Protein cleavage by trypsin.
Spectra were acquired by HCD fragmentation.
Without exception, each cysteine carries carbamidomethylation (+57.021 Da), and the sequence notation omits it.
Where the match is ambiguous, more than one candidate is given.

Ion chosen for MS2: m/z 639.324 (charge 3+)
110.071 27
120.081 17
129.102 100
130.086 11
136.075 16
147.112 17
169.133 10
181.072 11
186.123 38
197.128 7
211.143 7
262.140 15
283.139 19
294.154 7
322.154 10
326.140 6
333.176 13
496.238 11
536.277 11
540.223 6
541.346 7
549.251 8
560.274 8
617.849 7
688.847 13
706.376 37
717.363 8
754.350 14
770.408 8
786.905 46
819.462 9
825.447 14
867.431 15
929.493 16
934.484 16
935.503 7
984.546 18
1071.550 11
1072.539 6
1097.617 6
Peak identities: 147.112 (y1 +K) | 262.140 (y2 +D) | 333.176 (y3 +A) | 496.238 (y4 +Y) | 706.376 (y6 +PL) | 819.462 (y7 +I) | 934.484 (y8 +D) | 1071.550 (y9 +H) | 536.277 (y9²⁺) | 688.847 (y12²⁺ +SAF) | 786.905 (y14²⁺ +PV) | 549.251 (b10²⁺) | 129.102 (y1-H2O) | 130.086 (y1-NH3) | 326.140 (b3-H2O) | 169.133 (int. PV-CO) | 186.123 (int. GK) | 197.128 (int. PV) | 211.143 (int. IP) | 560.274 (int. PLYAD) | 110.071 (Imm-H) | 120.081 (Imm-F) | 136.075 (Imm-Y)
Interpretation: (carb)-DGKPVSAFHDIPLYADK - 0.75
Precursor neutral mass: 1914.950 Da